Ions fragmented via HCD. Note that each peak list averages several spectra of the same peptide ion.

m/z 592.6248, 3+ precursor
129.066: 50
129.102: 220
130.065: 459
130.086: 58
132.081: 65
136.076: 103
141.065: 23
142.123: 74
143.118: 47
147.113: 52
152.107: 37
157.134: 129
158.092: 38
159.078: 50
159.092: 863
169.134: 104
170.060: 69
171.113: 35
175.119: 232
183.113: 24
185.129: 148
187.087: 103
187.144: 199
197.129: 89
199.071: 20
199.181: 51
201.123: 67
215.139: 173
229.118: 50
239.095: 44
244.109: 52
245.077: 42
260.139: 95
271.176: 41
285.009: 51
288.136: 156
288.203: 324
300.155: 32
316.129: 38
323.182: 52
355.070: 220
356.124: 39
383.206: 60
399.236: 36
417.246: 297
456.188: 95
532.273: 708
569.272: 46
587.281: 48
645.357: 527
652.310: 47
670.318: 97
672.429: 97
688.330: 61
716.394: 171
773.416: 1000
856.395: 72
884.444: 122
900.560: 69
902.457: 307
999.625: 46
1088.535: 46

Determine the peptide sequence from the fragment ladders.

In neutral form, the 3+ precursor at m/z 592.6248 has a mass of 1774.853 Da.

From the C-terminus, the y series, with water plus one proton (19.018) as its origin:
y1 175.119: +156.101 = R
y2 288.203: +113.084 = L/I
y3 417.246: +129.043 = E
y4 532.273: +115.027 = D
y5 645.357: +113.084 = L/I
y6 716.394: +71.037 = A
y7 773.416: +57.022 = G
y8 902.457: +129.041 = E
y9 1088.535: +186.078 = W
Gap between the last y ion and the whole peptide (MH+): 687.32 = a gap that this step does not resolve

The b series goes from the N-terminus, and its starting value is a proton (1.007):
b2 215.139: +214.132 = a gap consistent with L/I + T
b 587.281: +372.142 = tentatively W + W
b 688.330: +101.049 = T

That gives [214.132 Da][372.142 Da]TWEGALDELR; these steps do not settle the rest. L stands for leucine or isoleucine, which have the same mass.

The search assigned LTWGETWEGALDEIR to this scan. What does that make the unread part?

Gap 214.132 -> LT (214.132)
Gap 372.142 -> WGE (372.143)
The whole peptide comes to 1774.853 Da, against 1774.853 measured.

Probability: 99%
Peaks accounted for:
  175.119 y1+
  288.203 y2+
  417.246 y3+
  532.273 y4+
  645.357 y5+
  323.182 y5++
  716.394 y6+
  773.416 y7+
  902.457 y8+
  1088.535 y9+
  215.139 b2+
  587.281 b5+
  688.330 b6+
  158.092 y1-NH3+
  271.176 y2-NH3+
  399.236 y3-H2O+
  884.444 y8-H2O+
  197.129 b2-H2O+
  383.206 b3-H2O+
  569.272 b5-H2O+
  670.318 b6-H2O+
  856.395 b7-H2O+
  187.144 a2+
  129.066 internal GA
  157.134 internal AL-CO
  185.129 internal AL
  201.123 internal LD-CO
  229.118 internal LD
  244.109 internal WG
  245.077 internal DE
  260.139 internal TW-CO
  288.136 internal TW
  300.155 internal ALD
  316.129 internal WE
  159.092 imm(W)